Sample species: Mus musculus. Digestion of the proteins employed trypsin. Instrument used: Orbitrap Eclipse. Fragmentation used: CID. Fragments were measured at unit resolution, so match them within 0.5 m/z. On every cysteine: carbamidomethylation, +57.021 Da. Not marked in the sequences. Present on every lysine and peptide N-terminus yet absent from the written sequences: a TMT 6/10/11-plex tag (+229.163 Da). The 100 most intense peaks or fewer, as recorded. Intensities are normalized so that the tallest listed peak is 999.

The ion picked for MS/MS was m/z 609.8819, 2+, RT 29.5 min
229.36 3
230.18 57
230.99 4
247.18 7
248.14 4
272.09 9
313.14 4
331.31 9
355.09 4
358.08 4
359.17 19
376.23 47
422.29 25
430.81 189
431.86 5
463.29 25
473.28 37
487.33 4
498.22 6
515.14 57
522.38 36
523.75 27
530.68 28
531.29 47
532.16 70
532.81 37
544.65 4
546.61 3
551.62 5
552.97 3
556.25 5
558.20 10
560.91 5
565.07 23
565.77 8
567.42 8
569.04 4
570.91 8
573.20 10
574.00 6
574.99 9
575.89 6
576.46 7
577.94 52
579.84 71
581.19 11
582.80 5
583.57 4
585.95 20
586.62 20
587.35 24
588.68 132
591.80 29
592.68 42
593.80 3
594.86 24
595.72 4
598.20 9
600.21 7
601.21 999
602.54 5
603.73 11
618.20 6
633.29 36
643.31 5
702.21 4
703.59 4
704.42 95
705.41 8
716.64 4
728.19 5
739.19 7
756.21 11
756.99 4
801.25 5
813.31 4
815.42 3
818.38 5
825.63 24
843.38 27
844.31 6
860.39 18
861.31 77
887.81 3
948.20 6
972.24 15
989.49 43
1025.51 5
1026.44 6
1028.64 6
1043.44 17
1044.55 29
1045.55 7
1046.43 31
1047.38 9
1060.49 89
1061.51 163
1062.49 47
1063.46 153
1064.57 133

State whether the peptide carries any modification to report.
The answer is no.

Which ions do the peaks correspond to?
y1 +K = 376.23, y2 +S = 463.29, y4 +GL = 633.29, y5 +A = 704.42, y6^2 +R = 430.81, b2 +ER = 515.14, precursor-18^2 = 601.21, y5 isotope = 705.41

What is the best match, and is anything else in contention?
ERAGLSK
Certainty: fairly high